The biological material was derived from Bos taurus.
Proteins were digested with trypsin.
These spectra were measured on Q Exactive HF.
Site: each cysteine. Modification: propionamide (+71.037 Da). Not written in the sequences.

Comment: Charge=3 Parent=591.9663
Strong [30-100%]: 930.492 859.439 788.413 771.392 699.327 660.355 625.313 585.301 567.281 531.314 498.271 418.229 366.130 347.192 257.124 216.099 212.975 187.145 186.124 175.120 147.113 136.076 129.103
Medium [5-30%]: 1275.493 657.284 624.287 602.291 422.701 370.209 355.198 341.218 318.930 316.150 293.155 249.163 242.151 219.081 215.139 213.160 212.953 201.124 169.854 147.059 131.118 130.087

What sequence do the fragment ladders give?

With a charge of 3+, the precursor at m/z 591.9663 amounts to 1772.877 Da as a neutral molecule.

y ions: C-terminus first, starting mass water plus a proton (19.018):
y1 147.113: +128.095 = K
y3 347.192: +200.079 = a gap consistent with A + E
y4 418.229: +71.037 = A
y5 531.314: +113.085 = L/I
y6 660.355: +129.041 = E
y7 788.413: +128.058 = Q
y8 859.439: +71.026 = A
y9 930.492: +71.053 = A
Step from the final y ion to the whole peptide (MH+): 843.39 = unidentified residues

b ladder (N-terminus first), start = proton (1.007):
b2 242.151: +241.144 = a gap consistent with L/I + Q
b3 370.209: +128.058 = Q
b4 498.271: +128.062 = Q
b5 585.301: +87.030 = S

Between the cleavages of b 585.301 and y 930.492, by the precursor mass: 259.10 = a gap consistent with M + Q

What the steps support is {241.144}QQS{259.10}AAQELA{200.079}K; they leave the rest open. Each L may be isoleucine.

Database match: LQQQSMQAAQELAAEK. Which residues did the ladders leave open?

241.144: LQ, 241.143 by calculation
259.10: MQ, 259.099 by calculation
200.079: AE, 200.080 by calculation
Calculated mass 1772.873 Da; observed 1772.877 Da.

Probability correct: 99%
Interpreted peaks:
* 147.11 = y1
* 347.19 = y3
* 418.23 = y4
* 531.31 = y5
* 660.36 = y6
* 788.41 = y7
* 859.44 = y8
* 930.49 = y9
* 242.15 = b2
* 370.21 = b3
* 498.27 = b4
* 585.30 = b5
* 129.10 = y1-18
* 130.09 = y1-17
* 771.39 = y7-17
* 567.28 = b5-18
* 216.10 = int QS
* 219.08 = int SM
* 257.12 = int QQ